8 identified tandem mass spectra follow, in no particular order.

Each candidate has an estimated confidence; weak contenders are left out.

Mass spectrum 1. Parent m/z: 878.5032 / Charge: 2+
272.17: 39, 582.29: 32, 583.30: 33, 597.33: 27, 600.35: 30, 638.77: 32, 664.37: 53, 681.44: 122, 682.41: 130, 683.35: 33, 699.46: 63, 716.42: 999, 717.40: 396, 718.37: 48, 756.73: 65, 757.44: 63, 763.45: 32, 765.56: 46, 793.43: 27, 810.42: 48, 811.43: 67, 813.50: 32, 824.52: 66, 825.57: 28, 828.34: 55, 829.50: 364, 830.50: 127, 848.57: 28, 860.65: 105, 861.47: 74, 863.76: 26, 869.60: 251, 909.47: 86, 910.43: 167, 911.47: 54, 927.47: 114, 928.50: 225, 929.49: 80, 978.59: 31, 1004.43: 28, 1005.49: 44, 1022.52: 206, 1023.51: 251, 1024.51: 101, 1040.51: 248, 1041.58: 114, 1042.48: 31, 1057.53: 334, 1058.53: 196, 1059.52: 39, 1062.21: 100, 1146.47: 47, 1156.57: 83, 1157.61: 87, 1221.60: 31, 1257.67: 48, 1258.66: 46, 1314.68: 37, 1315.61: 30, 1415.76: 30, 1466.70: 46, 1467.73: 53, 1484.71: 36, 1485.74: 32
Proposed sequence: LLNTGTVEVIPFTVPR - secure
Ion assignments:
ion	m/z
y6+	716.42
y6+ 13C	717.40
y7+	829.50
y9+	1057.53
prec-H2O++	869.60
b10-NH3+	1023.51
b10+	1040.51
y8+	928.50
b10-H2O+	1022.52
y9+ 13C	1058.53
b9-NH3+	910.43
b7-NH3+	682.41
y7+ 13C	830.50
b7-H2O+	681.44
b10+ 13C	1041.58
b9+	927.47
b10-NH3+ 13C	1024.51
b9-H2O+	909.47
y10+	1156.57
y8+ 13C	929.49
b8+	828.34
b14-NH3+	1467.73
b8-H2O+	810.42
y11+	1257.67
y14++	765.56
y11+ 13C	1258.66
b14-H2O+	1466.70
y2+	272.17
y12+	1314.68
b14+	1484.71
b6-NH3+	583.30
b7-NH3+ 13C	683.35
b14+ 13C	1485.74
b6-H2O+	582.29
y13+	1415.76
b6+	600.35
y12+ 13C	1315.61

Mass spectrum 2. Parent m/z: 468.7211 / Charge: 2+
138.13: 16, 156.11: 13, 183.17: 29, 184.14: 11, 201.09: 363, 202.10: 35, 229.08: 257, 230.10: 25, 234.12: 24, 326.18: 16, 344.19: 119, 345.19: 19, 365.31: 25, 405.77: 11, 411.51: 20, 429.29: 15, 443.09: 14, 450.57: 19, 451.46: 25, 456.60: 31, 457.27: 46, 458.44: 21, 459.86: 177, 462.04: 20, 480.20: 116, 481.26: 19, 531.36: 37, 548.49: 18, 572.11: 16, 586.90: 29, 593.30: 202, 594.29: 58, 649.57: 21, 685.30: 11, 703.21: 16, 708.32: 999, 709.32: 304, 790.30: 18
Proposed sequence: DLDLDMSK - secure
Ion assignments:
ion	m/z
y6+	708.32
a2+	201.09
y6+ 13C	709.32
b2+	229.08
y5+	593.30
prec-H2O++	459.86
b3+	344.19
y4+	480.20
y5+ 13C	594.29
b4+	457.27
y3+	365.31
y2+	234.12
y4+ 13C	481.26
b7+	790.30

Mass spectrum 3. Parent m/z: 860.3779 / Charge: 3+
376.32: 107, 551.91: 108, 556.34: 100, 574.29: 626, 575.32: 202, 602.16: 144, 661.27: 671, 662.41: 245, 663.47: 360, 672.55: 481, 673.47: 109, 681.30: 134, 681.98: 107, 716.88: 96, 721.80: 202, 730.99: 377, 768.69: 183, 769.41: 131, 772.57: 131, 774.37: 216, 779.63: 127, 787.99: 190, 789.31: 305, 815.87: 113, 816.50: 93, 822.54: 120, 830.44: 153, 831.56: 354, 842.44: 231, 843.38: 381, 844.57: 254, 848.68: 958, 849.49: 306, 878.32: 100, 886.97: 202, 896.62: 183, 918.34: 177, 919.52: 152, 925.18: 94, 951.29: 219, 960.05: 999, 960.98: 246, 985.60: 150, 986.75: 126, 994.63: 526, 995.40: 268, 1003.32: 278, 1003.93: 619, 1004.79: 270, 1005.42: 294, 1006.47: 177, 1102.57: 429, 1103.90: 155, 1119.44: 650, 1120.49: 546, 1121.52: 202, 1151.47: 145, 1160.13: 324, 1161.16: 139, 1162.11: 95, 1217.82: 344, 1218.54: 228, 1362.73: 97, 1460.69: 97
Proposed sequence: EEPTKDTSAEDSAVNSEQSPTDNK - probable
Ion assignments:
ion	m/z
b18++	960.05
y6+	661.27
y10+	1119.44
y5+	574.29
y10+ 13C	1120.49
b19-H2O++	994.63
b21++	1102.57
b14++	730.99
b16++	831.56
b22++	1160.13
y7+	789.31
y9+	1005.42
b19++	1003.32
y6+ 13C	662.41
y11+	1218.54
y22+++	774.37
b17-H2O++	886.97
y5+ 13C	575.32
b14-H2O++	721.80
b15++	787.99
y8+	918.34
y9+ 13C	1006.47
b11++	602.16
b13++	681.30
b16-H2O++	822.54
b14+	1460.69

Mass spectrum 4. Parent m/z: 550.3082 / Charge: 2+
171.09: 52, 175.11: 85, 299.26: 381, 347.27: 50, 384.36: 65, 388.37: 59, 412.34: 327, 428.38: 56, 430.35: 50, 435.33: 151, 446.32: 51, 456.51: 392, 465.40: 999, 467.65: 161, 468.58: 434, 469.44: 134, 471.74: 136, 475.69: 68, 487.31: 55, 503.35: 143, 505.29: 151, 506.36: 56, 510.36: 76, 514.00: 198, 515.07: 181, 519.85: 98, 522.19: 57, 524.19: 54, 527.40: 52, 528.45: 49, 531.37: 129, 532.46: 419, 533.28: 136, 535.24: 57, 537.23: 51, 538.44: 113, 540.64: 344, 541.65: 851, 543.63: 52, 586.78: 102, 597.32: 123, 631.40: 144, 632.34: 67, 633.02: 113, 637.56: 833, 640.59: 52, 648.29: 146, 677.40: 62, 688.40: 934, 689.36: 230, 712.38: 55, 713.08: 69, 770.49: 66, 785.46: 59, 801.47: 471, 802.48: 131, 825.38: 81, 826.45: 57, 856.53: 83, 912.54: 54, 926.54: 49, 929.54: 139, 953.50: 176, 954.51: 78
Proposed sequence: AVQLGQDLQK - secure
Ion assignments:
ion	m/z
y8++	465.40
y6+	688.40
prec-H2O++	541.65
y7+	801.47
b3+	299.26
b4+	412.34
y6+ 13C	689.36
b9+	953.50
y5+	631.40
y4+	503.35
y8+	929.54
y7+ 13C	802.48
b6+	597.32
b8+	825.38
b9+ 13C	954.51
y5+ 13C	632.34
a4+	384.36
y3+	388.37
b7+	712.38
y8-NH3+	912.54
b2+	171.09

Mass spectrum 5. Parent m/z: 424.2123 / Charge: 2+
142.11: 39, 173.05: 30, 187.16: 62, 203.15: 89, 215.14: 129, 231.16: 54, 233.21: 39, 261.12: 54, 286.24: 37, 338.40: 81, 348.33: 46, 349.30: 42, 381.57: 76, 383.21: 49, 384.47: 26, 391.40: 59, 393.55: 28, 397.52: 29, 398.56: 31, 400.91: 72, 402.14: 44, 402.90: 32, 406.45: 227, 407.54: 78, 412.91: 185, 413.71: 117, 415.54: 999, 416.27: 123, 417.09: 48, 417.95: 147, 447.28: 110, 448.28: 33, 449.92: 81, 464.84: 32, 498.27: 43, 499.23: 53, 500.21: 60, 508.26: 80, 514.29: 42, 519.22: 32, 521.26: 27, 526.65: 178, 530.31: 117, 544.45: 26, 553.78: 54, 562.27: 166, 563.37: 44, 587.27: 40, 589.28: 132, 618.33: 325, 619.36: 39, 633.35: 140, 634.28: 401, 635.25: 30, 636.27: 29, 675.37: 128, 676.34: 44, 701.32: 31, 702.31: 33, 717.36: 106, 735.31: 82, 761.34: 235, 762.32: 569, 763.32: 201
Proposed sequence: GDLDVSGGK - secure
Ion assignments:
ion	m/z
prec-H2O++	415.54
y6+	562.27
y7+	675.37
y5+	447.28
y7++	338.40
y2-NH3+	187.16
b5+	500.21
y3+	261.12
b4-H2O+	383.21
y4+	348.33
y7+ 13C	676.34
y6+ 13C	563.37
b6+	587.27
b3+	286.24
y5+ 13C	448.28
b8+	701.32
b2+	173.05

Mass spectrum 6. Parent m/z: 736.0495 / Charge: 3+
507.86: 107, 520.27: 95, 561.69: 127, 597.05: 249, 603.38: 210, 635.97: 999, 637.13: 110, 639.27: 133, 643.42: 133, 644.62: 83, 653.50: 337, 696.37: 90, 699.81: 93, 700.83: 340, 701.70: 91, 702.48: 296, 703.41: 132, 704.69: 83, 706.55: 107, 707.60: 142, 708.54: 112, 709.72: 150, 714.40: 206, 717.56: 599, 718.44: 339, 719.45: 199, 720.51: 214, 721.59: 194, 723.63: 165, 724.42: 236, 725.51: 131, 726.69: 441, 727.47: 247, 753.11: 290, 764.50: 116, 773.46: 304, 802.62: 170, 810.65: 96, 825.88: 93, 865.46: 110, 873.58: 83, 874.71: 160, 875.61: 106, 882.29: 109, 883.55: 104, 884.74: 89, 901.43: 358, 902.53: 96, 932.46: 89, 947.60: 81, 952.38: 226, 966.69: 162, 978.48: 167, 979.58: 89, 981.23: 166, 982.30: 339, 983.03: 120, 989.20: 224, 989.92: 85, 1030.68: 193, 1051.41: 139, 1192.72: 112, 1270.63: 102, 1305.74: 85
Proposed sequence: LEAELTTHEPAIQAVQEAGAK - secure
Ion assignments:
ion	m/z
b13++	717.56
y9+	901.43
y19++	982.30
b12++	653.50
y8+	773.46
y7+	702.48
b14++	753.11
b11++	597.05
y6+	603.38
b20++	1030.68
b15++	802.62
b18++	966.69
y7+ 13C	703.41
b11+	1192.72
y10++	507.86
y9-H2O+	883.55
y9+ 13C	902.53
y16++	825.88
b12+	1305.74

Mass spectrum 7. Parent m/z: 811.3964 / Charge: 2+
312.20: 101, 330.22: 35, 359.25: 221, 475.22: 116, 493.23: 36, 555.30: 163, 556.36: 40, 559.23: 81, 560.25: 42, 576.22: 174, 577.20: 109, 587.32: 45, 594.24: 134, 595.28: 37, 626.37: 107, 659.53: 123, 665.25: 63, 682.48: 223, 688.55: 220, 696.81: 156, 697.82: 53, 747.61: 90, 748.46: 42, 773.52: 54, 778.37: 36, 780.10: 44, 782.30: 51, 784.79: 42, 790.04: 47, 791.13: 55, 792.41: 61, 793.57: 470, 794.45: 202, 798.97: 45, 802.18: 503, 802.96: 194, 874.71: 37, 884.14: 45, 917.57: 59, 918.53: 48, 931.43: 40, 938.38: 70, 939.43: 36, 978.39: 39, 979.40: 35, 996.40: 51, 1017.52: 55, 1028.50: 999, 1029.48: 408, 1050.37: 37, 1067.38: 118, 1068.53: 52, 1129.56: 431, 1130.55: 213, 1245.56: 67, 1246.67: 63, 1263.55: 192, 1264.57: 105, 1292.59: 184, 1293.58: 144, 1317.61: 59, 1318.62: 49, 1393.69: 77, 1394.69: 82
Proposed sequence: NNTYTPGTFAPVPDK - secure
Ion assignments:
ion	m/z
y10+	1028.50
prec-H2O++	802.18
y11+	1129.56
y10+ 13C	1029.48
y3+	359.25
y13-H2O++	688.55
y11+ 13C	1130.55
b12+	1263.55
y12+	1292.59
b5-H2O+	576.22
y5+	555.30
y12+ 13C	1293.58
b5+	594.24
b10+	1067.38
b4-H2O+	475.22
y6+	626.37
b12+ 13C	1264.57
b3-H2O+	312.20
y13+ 13C	1394.69
y13+	1393.69
b12-H2O+	1245.56
y7+	773.52
b10+ 13C	1068.53
b9+	996.40
y9+	931.43
y5+ 13C	556.36
b9-H2O+	978.39
b5+ 13C	595.28
b10-NH3+	1050.37
b4+	493.23
b3+	330.22

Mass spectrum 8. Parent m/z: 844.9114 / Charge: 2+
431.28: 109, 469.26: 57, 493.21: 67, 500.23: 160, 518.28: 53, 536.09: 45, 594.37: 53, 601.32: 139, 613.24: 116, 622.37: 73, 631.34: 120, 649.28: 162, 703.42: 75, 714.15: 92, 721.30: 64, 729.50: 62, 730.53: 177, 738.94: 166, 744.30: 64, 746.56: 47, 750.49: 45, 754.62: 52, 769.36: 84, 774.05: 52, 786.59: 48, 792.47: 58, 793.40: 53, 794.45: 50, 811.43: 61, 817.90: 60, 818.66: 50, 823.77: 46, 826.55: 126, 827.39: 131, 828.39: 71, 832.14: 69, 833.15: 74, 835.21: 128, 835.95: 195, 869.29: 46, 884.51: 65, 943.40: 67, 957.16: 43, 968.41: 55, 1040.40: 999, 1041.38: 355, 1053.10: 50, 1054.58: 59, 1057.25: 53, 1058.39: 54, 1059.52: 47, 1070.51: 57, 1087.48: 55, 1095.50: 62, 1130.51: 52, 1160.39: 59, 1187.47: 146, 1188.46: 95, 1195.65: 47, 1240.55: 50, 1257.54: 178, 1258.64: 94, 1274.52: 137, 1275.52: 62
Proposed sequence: VIAMSFPSSGVSGMYR - secure
Ion assignments:
ion	m/z
y10+	1040.40
y10+ 13C	1041.38
prec-H2O++	835.95
y12-NH3+	1257.54
y14++	738.94
b6+	649.28
y11+	1187.47
y12+	1274.52
b6-H2O+	631.34
y5+	613.24
y11+ 13C	1188.46
y12-NH3+ 13C	1258.64
y7+	769.36
y9+	943.40
y12+ 13C	1275.52
y3+	469.26
b11-H2O+	1058.39
y11++	594.37

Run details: Sample origin: Magallana gigas. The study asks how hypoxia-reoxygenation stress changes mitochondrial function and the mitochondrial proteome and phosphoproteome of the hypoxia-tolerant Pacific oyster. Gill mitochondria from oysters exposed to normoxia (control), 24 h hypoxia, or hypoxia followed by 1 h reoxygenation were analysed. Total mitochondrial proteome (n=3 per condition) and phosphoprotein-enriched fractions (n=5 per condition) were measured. Proteins were subjected to digestion with trypsin. Expect fragment mass errors of up to 0.5 m/z.